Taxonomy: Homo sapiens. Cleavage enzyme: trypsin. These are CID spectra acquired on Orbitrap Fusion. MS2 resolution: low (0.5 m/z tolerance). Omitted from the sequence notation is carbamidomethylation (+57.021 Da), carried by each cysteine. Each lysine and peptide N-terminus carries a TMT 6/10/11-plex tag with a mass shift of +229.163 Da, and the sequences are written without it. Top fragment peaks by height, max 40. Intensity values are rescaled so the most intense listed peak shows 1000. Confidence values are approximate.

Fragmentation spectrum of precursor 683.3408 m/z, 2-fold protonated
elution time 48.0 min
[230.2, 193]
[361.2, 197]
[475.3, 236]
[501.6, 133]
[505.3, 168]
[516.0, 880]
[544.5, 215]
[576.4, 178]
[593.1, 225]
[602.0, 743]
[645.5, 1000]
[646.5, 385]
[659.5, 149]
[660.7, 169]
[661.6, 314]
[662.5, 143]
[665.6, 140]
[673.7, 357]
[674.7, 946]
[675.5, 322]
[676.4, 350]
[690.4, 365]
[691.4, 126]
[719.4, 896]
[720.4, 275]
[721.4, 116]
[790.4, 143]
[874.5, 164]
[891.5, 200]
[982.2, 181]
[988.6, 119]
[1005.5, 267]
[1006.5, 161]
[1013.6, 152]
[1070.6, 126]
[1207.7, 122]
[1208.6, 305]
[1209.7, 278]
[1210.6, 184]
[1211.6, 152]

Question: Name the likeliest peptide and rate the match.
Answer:
1) MNTNPSRGPY: confident

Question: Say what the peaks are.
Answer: 361.2 [b(1)]; 475.3 [b(2)]; 516.0 [b(7)^2]; 544.5 [b(8)^2]; 576.4 [b(3)]; 593.1 [b(9)^2]; 674.7 [precursor-H2O^2]; 676.4 [y(6)]; 690.4 [b(4)]; 691.4 [b(4) M+1]; 790.4 [y(7)]; 874.5 [b(6)]; 891.5 [y(8)]; 988.6 [y(9)-NH3]; 1005.5 [y(9)]; 1006.5 [y(9) M+1]; 1013.6 [b(7)-NH3]; 1070.6 [b(8)-NH3]

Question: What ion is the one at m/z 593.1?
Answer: m/z 593.1 represents b(9)^2, namely the first 9 residues (MNTNPSRGP), charge 2+.